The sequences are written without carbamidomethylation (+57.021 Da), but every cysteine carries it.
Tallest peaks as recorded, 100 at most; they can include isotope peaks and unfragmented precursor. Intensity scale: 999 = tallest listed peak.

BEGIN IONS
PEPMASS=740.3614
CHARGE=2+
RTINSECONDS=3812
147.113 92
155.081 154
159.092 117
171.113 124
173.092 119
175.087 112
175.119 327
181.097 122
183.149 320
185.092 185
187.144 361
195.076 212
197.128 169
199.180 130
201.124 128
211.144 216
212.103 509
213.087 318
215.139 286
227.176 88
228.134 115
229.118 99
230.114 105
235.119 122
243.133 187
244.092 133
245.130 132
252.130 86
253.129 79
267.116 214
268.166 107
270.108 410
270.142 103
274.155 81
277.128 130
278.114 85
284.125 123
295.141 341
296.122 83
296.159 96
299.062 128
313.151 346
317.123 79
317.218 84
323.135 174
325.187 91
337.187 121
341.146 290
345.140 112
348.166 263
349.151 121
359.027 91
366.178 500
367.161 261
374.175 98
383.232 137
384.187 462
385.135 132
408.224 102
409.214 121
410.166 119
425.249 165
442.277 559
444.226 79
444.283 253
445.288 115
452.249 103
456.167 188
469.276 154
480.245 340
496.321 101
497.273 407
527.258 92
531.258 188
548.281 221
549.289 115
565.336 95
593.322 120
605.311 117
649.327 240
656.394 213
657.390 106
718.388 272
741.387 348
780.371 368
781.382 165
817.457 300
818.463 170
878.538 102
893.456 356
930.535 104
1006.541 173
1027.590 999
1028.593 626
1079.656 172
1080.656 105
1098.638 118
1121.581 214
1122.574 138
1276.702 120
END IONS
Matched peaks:
* 175.119 = y1
* 548.281 = y4
* 649.327 = y5
* 780.371 = y6
* 893.456 = y7
* 1006.541 = y8
* 531.258 = y4-17
* 213.087 = b2-18
* 341.146 = b3-18
* 549.289 = y4 iso1
Putative IDs: {"ETQDLLMTPFER": "99%"}
Theoretical neutral mass: 1478.7075 Da; Precursor mass error: +0.5 ppm; Protein match: Large subunit GTPase 1 (MMYC01_205367, A0A175W1P9); Protein's organism: Madurella mycetomatis; Neutral mass: 1478.708 Da; Termini: one end was not made by the enzyme

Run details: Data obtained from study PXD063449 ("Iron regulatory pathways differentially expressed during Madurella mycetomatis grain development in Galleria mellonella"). Origin (species): Madurella mycetomatis. Experimental condition: strain: MM55; material: mycelia; treatment: iron limitation; time: 7 days; medium: iron-deplete yeast nitrogen base with glucose and glutamine, pH 6.5; extract: SDS lysate, FASP tryptic digest. Protease: trypsin. Spectra were acquired by HCD fragmentation; the instrument was Q Exactive.